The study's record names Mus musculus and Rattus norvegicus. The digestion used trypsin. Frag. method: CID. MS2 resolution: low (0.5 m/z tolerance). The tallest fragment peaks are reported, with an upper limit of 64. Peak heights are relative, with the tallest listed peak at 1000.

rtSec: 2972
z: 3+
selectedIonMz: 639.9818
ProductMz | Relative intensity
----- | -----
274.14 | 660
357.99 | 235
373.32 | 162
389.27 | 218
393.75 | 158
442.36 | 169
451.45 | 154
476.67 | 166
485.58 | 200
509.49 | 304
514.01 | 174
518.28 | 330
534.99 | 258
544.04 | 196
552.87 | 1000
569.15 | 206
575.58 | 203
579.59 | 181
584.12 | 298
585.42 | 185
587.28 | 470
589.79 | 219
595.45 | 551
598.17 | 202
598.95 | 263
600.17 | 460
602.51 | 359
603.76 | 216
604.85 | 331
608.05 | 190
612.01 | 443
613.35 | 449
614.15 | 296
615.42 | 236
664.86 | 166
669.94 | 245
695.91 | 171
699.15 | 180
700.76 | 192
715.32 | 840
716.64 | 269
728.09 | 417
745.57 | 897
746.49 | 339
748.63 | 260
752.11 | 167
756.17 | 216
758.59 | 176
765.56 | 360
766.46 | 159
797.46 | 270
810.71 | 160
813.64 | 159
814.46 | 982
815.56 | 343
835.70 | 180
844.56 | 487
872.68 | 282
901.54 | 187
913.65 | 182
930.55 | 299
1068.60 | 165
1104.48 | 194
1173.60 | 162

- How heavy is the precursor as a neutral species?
  1916.924 Da [(m/z − 1.00728) × 3].

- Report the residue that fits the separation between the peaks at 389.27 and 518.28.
  Observed 129.01, residue mass 129.04, matched to glutamate (E).

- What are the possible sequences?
  - MVLDQQVSSGQLNEDVR: 99%

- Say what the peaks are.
  * 274.14 = y2
* 389.27 = y3
* 518.28 = y4
* 745.57 = y6
* 373.32 = y6^2+
* 930.55 = y8
* 509.49 = y9^2+
* 1104.48 = y10
* 552.87 = y10^2+
* 602.51 = y11^2+
* 844.56 = y15^2+
* 715.32 = b6
* 814.46 = b7
* 901.54 = b8
* 451.45 = b8^2+
* 1173.60 = b11
* 765.56 = b14^2+
* 872.68 = b16^2+
* 442.36 = b8-H2O^2+
* 587.28 = b5 or b11^2+
* 746.49 = y6 iso1
* 815.56 = b7 iso1